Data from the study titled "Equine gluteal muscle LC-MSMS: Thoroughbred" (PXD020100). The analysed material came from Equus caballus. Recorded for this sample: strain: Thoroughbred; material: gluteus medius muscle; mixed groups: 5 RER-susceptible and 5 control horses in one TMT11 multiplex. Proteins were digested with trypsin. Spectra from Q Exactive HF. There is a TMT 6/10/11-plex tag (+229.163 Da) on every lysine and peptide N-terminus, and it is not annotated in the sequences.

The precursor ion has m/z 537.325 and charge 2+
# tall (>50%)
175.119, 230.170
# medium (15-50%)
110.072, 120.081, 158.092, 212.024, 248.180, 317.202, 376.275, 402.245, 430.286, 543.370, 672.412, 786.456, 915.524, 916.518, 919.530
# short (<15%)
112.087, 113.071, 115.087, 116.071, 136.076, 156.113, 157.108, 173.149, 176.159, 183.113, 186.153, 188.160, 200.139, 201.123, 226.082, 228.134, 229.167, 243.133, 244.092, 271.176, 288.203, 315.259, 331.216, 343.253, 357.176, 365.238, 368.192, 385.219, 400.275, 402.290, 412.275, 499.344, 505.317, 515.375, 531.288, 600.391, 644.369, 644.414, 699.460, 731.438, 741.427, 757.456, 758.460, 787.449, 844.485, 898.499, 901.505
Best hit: SILENLR (prob. 0.35); alternatively SIIENLR (prob. 0.30); alternatively SLIENLR (prob. 0.30)
Leucine and isoleucine cannot be told apart here.
Precursor neutral mass: 1072.635 Da
Peak labels for the first candidate: tag ion at 230.170, y1 at 175.119, b2 at 430.286, b4 at 672.412, b3 at 543.370, b1 at 317.202, b5 at 786.456, y1-NH3 at 158.092, y3 at 402.245, a2 at 402.290, y3-NH3 at 385.219, y2 at 288.203, immonium R-NH3 at 112.087, y5 at 644.369, y2-NH3 at 271.176, a5 at 758.460, internal-NL-CO at 200.139, y6 at 757.456, a4 at 644.414, internal-LEN at 357.176, a3 at 515.375, y4 at 531.288, internal-LE at 243.133, b2-H2O at 412.275, internal-NL at 228.134, internal-EN at 244.092, y1-H2O at 157.108, internal-EN-H2O at 226.082